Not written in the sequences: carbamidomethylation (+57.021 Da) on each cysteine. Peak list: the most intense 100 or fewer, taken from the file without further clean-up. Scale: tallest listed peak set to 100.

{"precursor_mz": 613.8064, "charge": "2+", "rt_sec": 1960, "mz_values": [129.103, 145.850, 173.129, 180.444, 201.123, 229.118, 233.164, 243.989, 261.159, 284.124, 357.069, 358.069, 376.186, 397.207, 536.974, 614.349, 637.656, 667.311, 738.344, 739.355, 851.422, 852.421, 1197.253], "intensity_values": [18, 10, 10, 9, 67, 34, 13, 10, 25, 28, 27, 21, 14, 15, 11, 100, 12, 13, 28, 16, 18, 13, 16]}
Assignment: DLFLAYNENK (prob. 0.99)
Mods: none
Precursor error: +0.3 ppm
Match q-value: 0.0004
Measured neutral mass: 1225.598 Da
Order not fixed by the main ion series: D1-L2, Y6-E8, N9-K10
Ion assignments: y2 = 261.16; y5 = 667.31; y6 = 738.34; y7 = 851.42; b2 = 229.12; b3 = 376.19; y1-H2O = 129.10; a2 = 201.12; y7 isotope = 852.42

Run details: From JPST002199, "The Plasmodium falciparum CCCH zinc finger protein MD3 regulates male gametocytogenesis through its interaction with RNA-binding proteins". BioID proximity labelling in gametocytes, streptavidin enrichment of biotinylated proteins, then LC-MS/MS proteomics. Recorded for this sample: organism: Plasmodium falciparum. Cleavage enzyme: trypsin. Fragmentation | HCD.